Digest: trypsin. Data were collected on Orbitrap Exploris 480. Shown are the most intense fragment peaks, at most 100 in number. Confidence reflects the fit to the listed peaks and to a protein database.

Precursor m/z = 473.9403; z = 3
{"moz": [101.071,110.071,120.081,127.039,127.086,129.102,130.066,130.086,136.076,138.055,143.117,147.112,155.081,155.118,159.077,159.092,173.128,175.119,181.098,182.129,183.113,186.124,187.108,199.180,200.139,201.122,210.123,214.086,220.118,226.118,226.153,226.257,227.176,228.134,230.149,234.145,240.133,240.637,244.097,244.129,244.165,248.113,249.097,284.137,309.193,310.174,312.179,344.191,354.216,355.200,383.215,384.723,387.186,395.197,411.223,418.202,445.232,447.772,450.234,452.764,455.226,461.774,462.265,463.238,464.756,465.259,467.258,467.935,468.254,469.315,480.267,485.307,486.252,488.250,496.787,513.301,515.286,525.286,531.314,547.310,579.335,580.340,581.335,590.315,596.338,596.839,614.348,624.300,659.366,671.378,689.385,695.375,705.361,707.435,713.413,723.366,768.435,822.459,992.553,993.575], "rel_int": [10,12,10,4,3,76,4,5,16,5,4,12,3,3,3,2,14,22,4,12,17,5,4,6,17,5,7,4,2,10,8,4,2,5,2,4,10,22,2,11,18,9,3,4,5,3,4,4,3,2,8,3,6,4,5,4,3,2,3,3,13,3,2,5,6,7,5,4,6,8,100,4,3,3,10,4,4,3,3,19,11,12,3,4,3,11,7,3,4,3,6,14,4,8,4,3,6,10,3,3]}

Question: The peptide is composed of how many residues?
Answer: 13 amino acid residues.

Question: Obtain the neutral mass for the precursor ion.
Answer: Applying (m/z − 1.00728) × 3 yields 1418.799 Da.

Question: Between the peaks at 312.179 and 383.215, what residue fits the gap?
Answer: Observed 71.036, residue mass 71.037, matched to alanine (A).

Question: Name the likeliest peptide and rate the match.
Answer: QVVTGLDKVPAHR
Estimated confidence: confident

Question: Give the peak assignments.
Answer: y4 = 480.27, y1 = 175.12, y4++ = 240.64, y10++ = 547.31, int(VT-H2O) = 183.11, a2 = 200.14, int(VT-CO) = 173.13, b7-H2O = 695.38, b6-H2O = 580.34, Imm-H = 110.07, int(DK) = 244.13, y5 = 579.34, y11++ = 596.84, y9++ = 496.79, y7 = 822.46, a1 = 101.07, y3 = 383.22, y6 = 707.44, b2-H2O = 210.12, b12-H2O++ = 614.35, int(TGLD) = 387.19, b3-H2O = 309.19, int(VT) = 201.12, b5-H2O = 467.26, y4-NH3 = 463.24, b2 = 228.13, b4-NH3 = 411.22, y2 = 312.18, p-H2O+++ = 467.94, b3-NH3 = 310.17, y6++ = 354.22, y9 = 992.55, b9-H2O++ = 461.77, int(TG) = 159.08, b6-NH3 = 581.34, b9-NH3++ = 462.27

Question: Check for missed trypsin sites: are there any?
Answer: The chain stayed uncut after K8, which makes 1.

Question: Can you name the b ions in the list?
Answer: b2.

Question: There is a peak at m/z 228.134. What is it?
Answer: The signal at m/z 228.134 is annotated b2: the first 2 residues (QV), charge 1+.

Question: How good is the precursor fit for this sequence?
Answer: The calculated m/z comes out at 473.9404, for an error of -0.2 ppm.